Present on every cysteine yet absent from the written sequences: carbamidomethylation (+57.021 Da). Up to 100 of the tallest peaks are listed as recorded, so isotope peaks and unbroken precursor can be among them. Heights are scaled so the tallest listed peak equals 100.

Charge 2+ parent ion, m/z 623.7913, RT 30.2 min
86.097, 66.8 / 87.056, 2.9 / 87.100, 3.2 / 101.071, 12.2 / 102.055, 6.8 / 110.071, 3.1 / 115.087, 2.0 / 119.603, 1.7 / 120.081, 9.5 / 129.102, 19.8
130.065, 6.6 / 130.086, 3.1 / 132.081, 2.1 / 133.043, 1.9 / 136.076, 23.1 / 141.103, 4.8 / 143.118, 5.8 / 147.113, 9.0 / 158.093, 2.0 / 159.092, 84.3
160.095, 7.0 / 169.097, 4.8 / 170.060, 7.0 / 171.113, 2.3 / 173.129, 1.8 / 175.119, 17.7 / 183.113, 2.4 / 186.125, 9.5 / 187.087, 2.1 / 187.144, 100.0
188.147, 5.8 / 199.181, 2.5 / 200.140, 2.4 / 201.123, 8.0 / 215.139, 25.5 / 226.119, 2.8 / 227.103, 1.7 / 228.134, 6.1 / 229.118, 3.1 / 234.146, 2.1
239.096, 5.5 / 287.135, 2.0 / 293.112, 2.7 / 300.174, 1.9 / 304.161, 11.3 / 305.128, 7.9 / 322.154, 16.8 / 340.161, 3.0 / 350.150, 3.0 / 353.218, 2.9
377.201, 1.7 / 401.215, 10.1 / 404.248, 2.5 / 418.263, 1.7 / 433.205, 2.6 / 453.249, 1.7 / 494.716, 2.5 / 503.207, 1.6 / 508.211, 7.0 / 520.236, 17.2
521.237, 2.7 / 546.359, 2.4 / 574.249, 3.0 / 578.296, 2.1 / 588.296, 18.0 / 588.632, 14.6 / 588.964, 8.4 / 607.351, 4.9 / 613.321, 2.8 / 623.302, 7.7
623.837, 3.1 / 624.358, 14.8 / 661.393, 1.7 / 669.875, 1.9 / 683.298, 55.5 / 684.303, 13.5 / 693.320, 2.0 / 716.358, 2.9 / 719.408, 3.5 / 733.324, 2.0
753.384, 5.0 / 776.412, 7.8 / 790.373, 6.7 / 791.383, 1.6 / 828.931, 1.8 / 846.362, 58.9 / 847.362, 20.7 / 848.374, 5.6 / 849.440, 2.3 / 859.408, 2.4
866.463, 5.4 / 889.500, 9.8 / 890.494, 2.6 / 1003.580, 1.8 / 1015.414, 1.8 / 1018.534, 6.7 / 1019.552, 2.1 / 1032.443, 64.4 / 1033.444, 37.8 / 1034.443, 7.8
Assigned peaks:
y1 +R 175.12
y2 +E 304.16
y3 +E 433.21
y4 +S 520.24
y5 +Y 683.30
y6 +Y 846.36
y7 +W 1032.44
b2 +TL 215.14
b3 +W 401.22
y1-NH3 158.09
y2-NH3 287.14
y4-NH3 503.21
y7-NH3 1015.41
y7-NH3²⁺ 508.21
a2 187.14
int. WY-CO 322.15
int. WY 350.15
Imm-L/I 86.10
Imm-E 102.06
Imm-Y 136.08
Imm-W 159.09
Imm-L/I iso1 87.10
Imm-W iso1 160.10
a2 iso1 188.15
y4 iso1 521.24
y5 iso1 684.30
y6 iso1 847.36
y7 iso1 1033.44
y7 iso2 1034.44
Sequence: TLWYYSEER
Conf.: firm, 99%
PTMs: none
Elemental formula: C58H79N13O18
Error: +1.2 ppm
Protein: Extended synaptotagmin-1 (ESYT1, Q9BSJ8)
Position in protein: 978-986
Protein's organism: Homo sapiens
Neutral mass: 1245.568 Da
Residues whose order the peaks leave open: T1-L2

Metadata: Sample from Homo sapiens. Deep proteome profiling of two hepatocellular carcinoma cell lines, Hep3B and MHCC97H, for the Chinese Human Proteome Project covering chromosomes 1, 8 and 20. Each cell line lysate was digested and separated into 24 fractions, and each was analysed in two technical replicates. The peptide ions were fragmented by HCD.